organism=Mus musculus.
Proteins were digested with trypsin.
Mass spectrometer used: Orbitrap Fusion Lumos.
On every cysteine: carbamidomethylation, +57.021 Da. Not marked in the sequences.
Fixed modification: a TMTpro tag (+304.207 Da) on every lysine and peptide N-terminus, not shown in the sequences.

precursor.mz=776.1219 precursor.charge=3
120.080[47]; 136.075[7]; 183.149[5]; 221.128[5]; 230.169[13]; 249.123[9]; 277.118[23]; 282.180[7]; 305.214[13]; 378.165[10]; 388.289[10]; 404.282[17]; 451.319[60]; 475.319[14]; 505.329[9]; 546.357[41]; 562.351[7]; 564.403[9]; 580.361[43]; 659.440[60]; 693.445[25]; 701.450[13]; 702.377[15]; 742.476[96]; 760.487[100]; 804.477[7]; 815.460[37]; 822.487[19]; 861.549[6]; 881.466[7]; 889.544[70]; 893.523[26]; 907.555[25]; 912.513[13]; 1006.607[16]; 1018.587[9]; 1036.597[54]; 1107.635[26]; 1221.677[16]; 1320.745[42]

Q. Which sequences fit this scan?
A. VAALTFEANVLAELEK [99%]

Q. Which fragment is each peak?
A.
120.080,Imm-F
221.128,int. TF-CO
249.123,int. TF
277.118,int. FE
305.214,whole tag
378.165,int. TFE
404.282,b1
451.319,y1
475.319,b2
546.357,b3
562.351,y2-H2O
580.361,y2
659.440,b4
693.445,y3
742.476,b5-H2O
760.487,b5
804.477,y4-H2O
822.487,y4
889.544,b6-H2O
893.523,y5
907.555,b6
1006.607,y6
1018.587,b7-H2O
1036.597,b7
1107.635,b8
1221.677,b9
1320.745,b10